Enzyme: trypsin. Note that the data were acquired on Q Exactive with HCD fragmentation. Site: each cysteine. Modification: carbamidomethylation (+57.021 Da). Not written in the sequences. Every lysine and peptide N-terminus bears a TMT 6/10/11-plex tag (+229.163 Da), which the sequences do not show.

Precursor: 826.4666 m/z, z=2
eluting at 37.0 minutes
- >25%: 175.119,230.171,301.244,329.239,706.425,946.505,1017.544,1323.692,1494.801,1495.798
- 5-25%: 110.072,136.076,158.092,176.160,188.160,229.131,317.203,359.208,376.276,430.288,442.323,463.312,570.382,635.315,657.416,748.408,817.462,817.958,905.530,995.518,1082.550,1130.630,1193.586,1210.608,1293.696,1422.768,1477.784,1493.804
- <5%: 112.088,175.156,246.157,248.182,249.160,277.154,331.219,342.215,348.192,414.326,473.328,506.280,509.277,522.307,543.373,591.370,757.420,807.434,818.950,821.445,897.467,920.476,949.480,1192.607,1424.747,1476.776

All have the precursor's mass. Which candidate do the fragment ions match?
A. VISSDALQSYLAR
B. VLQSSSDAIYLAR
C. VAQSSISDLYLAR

Candidate B. Per candidate, the matched b and y ions number 10 for A, 17 for B and 9 for C.

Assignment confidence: firm, 99%
What each peak is: 112.088 [Imm-R-17], 136.076 [Imm-Y], 158.092 [y1-17], 175.119 [y1], 229.131 [y2-17], 230.171 [intact tag], 246.157 [y2], 249.160 [int IY-28], 277.154 [int IY], 301.244 [a1], 329.239 [b1], 342.215 [y3-17], 348.192 [int AIY], 414.326 [a2], 442.323 [b2], 522.307 [y4], 570.382 [b3], 657.416 [b4], 706.425 [y6], 817.462 [prec-18(2+)], 817.958 [prec-17(2+)], 821.445 [y7], 946.505 [b7], 995.518 [y9], 1017.544 [b8], 1082.550 [y10], 1130.630 [b9], 1192.607 [y11-18], 1193.586 [y11-17], 1210.608 [y11], 1293.696 [b10], 1323.692 [y12]